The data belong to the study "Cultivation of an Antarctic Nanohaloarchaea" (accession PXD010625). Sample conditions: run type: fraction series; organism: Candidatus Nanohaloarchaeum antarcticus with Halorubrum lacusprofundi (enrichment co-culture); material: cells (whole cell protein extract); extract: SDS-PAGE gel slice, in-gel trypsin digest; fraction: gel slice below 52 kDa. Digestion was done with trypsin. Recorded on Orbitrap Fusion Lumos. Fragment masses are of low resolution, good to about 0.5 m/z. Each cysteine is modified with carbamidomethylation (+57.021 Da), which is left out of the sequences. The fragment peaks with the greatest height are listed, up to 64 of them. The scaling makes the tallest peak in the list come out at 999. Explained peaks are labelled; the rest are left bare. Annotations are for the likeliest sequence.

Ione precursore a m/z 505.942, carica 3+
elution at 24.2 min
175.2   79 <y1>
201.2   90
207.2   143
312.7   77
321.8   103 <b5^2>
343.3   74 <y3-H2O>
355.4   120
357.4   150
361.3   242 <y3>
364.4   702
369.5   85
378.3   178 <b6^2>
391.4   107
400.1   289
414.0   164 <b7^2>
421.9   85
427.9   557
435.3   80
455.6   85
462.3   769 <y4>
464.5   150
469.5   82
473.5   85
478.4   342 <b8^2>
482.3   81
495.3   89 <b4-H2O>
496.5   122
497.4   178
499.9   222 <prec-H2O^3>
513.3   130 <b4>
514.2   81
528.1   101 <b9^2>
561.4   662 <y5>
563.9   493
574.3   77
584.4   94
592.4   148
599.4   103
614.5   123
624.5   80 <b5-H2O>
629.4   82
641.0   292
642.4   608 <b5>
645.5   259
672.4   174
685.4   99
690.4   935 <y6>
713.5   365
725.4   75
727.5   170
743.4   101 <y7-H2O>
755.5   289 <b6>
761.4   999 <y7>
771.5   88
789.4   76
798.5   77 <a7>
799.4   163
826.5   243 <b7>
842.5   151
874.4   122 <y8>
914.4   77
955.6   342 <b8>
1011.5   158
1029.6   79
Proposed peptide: RKVEEIAEVTGER
Estimated confidence: confident
Lower-ranked matches: none close
Theoretical neutral mass: 1514.8053 Da | Precursor neutral mass: 1514.804 Da